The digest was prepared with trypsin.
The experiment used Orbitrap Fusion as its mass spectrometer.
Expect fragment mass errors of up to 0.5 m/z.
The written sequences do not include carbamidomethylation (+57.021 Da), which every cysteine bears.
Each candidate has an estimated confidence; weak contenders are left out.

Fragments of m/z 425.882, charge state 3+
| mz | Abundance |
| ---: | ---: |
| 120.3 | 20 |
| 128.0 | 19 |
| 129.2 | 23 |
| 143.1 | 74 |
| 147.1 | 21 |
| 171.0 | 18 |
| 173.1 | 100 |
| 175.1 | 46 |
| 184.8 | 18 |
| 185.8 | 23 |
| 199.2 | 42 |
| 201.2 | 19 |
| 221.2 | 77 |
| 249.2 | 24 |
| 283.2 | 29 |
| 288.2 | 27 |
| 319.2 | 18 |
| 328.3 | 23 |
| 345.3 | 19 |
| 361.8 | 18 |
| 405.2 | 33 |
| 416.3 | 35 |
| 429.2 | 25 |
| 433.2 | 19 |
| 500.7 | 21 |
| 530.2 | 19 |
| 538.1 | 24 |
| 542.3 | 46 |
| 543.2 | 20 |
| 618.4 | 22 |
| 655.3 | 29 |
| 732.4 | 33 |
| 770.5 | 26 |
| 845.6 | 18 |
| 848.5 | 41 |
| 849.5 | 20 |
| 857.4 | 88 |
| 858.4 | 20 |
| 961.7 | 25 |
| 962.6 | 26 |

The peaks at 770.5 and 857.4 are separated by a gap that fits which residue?
With a residue mass of 87.0, serine (S) matches the gap of 86.9.

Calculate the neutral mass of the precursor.
1274.624 Da; that is (m/z − 1.00728) times 3.

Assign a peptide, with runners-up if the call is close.
AVTFSDLHTER
ID confidence: near certain, 99%

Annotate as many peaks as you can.
y7 857.4; a2 143.1; y4 542.3; y1 175.1; y3 405.2; y5 655.3; y6 770.5; y7++ 429.2; y5++ 328.3; y7 iso1 858.4; y4 iso1 543.2; b2 171.0; y5-H2O++ 319.2

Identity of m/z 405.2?
m/z 405.2 represents y3, namely the last 3 residues (TER), charge 1+.

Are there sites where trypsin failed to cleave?
The peptide contains none.

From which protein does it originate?
Elongation factor 1-beta 1 (At5g12110, Q84WM9), residues 2 to 12 (shared; other genes: 2).

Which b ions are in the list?
b2.